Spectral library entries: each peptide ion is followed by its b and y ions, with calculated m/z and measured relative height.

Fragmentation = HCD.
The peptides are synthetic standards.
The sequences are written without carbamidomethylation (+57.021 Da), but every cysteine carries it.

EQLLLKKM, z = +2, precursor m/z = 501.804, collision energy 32
<150.058, 100> <y1>,
<258.108, 76> <b2>,
<278.153, 96> <y2>,
<371.193, 27> <b3>,
<406.248, 73> <y3>,
<427.279, 12> <b7 2+>,
<484.277, 30> <b4>,
<519.332, 57> <y4>,
<632.416, 57> <y5>,
<745.500, 62> <y6>,
<853.551, 20> <b7>

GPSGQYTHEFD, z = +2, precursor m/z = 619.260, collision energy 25
<134.045, 12> <y1>,
<155.081, 40> <b2>,
<242.114, 33> <b3>,
<281.113, 37> <y2>,
<299.135, 9> <b4>,
<410.156, 20> <y3>,
<414.685, 7> <b8 2+>,
<427.194, 20> <b5>,
<470.196, 12> <y7 2+>,
<479.207, 58> <b9 2+>,
<542.223, 8> <y9 2+>,
<547.215, 31> <y4>,
<552.741, 75> <b10 2+>,
<590.257, 12> <b6>,
<590.749, 55> <y10 2+>,
<648.262, 38> <y5>,
<691.305, 7> <b7>,
<811.326, 69> <y6>,
<828.363, 21> <b8>,
<939.384, 22> <y7>,
<957.406, 41> <b9>,
<996.406, 61> <y8>,
<1083.438, 100> <y9>,
<1104.474, 6> <b10>

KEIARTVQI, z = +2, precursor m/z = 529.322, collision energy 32
<132.102, 6> <y1>,
<258.145, 7> <b2>,
<260.160, 9> <y2>,
<350.211, 1> <b6 2+>,
<371.229, 6> <b3>,
<399.745, 8> <b7 2+>,
<442.266, 3> <b4>,
<463.775, 23> <b8 2+>,
<598.367, 4> <b5>,
<616.378, 8> <y5>,
<687.415, 46> <y6>,
<699.415, 3> <b6>,
<798.483, 25> <b7>,
<800.499, 95> <y7>,
<926.542, 8> <b8>,
<929.541, 100> <y8>

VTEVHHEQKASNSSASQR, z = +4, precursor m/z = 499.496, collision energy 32
<175.119, 4> <y1>,
<201.123, 12> <b2>,
<390.210, 19> <y3>,
<461.247, 29> <y4>,
<477.231, 12> <y13 3+>,
<518.263, 7> <y10 2+>,
<522.917, 28> <y14 3+>,
<548.279, 23> <y5>,
<555.940, 11> <y15 3+>,
<598.954, 25> <y16 3+>,
<632.637, 100> <y17 3+>,
<635.311, 19> <y6>,
<646.813, 6> <y12 2+>,
<715.343, 35> <y13 2+>,
<749.354, 11> <y7>,
<783.872, 11> <y14 2+>,
<833.406, 4> <y15 2+>,
<836.386, 16> <y8>,
<907.423, 12> <y9>,
<1035.518, 3> <y10>

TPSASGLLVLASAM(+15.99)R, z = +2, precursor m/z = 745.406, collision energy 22
<480.223, 100> <y4>,
<551.261, 100> <y5>,
<664.345, 100> <y6>,
<727.398, 100> <b8>,
<763.413, 100> <y7>,
<826.467, 50> <b9>,
<876.497, 50> <y8>,
<1010.588, 50> <b11>

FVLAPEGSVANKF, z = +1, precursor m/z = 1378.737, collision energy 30
<247.144, 25> <b2>,
<294.181, 8> <y2>,
<360.228, 22> <b3>,
<408.224, 7> <y3>,
<431.265, 10> <b4>,
<479.261, 14> <y4>,
<528.318, 4> <b5>,
<578.330, 11> <y5>,
<665.362, 10> <y6>,
<714.382, 4> <b7>,
<722.383, 26> <y7>,
<801.414, 13> <b8>,
<851.426, 4> <y8>,
<900.483, 12> <b9>,
<948.479, 100> <y9>,
<971.520, 6> <b10>,
<1019.516, 24> <y10>,
<1132.600, 15> <y11>,
<1213.658, 4> <b12>,
<1231.668, 4> <y12>

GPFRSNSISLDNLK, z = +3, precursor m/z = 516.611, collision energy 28
<147.113, 2> <y1>,
<155.081, 3> <b2>,
<260.197, 2> <y2>,
<330.167, 2> <b6 2+>,
<345.195, 5> <y6 2+>,
<373.683, 12> <b7 2+>,
<374.240, 5> <y3>,
<401.737, 2> <y7 2+>,
<430.225, 2> <b8 2+>,
<458.251, 3> <b4>,
<473.741, 3> <b9 2+>,
<489.267, 16> <y4>,
<545.283, 2> <b5>,
<602.351, 14> <y5>,
<623.841, 3> <y11 2+>,
<659.326, 5> <b6>,
<689.383, 100> <y6>,
<697.375, 14> <y12 2+>,
<746.358, 33> <b7>,
<802.467, 6> <y7>,
<859.442, 5> <b8>,
<889.499, 2> <y8>,
<946.474, 1> <b9>

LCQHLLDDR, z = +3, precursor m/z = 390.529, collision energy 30
<175.119, 42> <y1>,
<270.123, 3> <b4 2+>,
<274.122, 5> <b2>,
<290.146, 100> <y2>,
<384.704, 33> <y6 2+>,
<402.181, 3> <b3>,
<405.173, 26> <y3>,
<440.721, 6> <b7 2+>,
<518.257, 49> <y4>,
<528.748, 32> <y8 2+>,
<539.240, 16> <b4>,
<631.341, 57> <y5>,
<652.324, 3> <b5>,
<768.400, 42> <y6>

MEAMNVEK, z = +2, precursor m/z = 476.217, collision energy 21
<147.113, 4> <y1>,
<261.090, 56> <b2>,
<276.155, 3> <y2>,
<332.127, 9> <b3>,
<375.224, 2> <y3>,
<489.267, 5> <y4>,
<620.307, 12> <y5>,
<691.344, 100> <y6>,
<805.322, 1> <b7>,
<820.387, 43> <y7>

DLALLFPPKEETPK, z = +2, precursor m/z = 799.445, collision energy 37
<147.113, 3> <y1>,
<229.118, 59> <b2>,
<244.166, 15> <y2>,
<300.155, 100> <b3>,
<345.213, 4> <y3>,
<413.239, 35> <b4>,
<414.727, 2> <y7 2+>,
<463.253, 10> <y8 2+>,
<474.256, 3> <y4>,
<526.324, 5> <b5>,
<536.787, 2> <y9 2+>,
<603.298, 5> <y5>,
<731.393, 3> <y6>,
<828.446, 14> <y7>,
<925.499, 58> <y8>,
<1072.567, 13> <y9>,
<1185.651, 5> <y10>,
<1298.735, 1> <y11>

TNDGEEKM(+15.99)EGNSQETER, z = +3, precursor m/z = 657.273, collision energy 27
<175.119, 6> <y1>,
<216.098, 44> <b2>,
<304.162, 3> <y2>,
<331.125, 18> <b3>,
<331.659, 2> <y5 2+>,
<375.175, 7> <y6 2+>,
<388.146, 2> <b4>,
<405.209, 14> <y3>,
<432.196, 3> <y7 2+>,
<517.189, 6> <b5>,
<525.706, 4> <b9 2+>,
<534.252, 30> <y4>,
<554.217, 4> <b10 2+>,
<598.746, 2> <y10 2+>,
<611.238, 5> <b11 2+>,
<654.754, 8> <b12 2+>,
<662.310, 22> <y5>,
<662.794, 11> <y11 2+>,
<727.315, 22> <y12 2+>,
<749.342, 28> <y6>,
<774.326, 4> <b7>,
<783.305, 3> <b14 2+>,
<791.836, 10> <y13 2+>,
<820.347, 45> <y14 2+>,
<863.385, 14> <y7>,
<877.860, 100> <y15 2+>,
<920.407, 13> <y8>,
<934.882, 13> <y16 2+>,
<1049.449, 5> <y9>,
<1107.426, 2> <b10>,
<1196.485, 5> <y10>,
<1221.469, 2> <b11>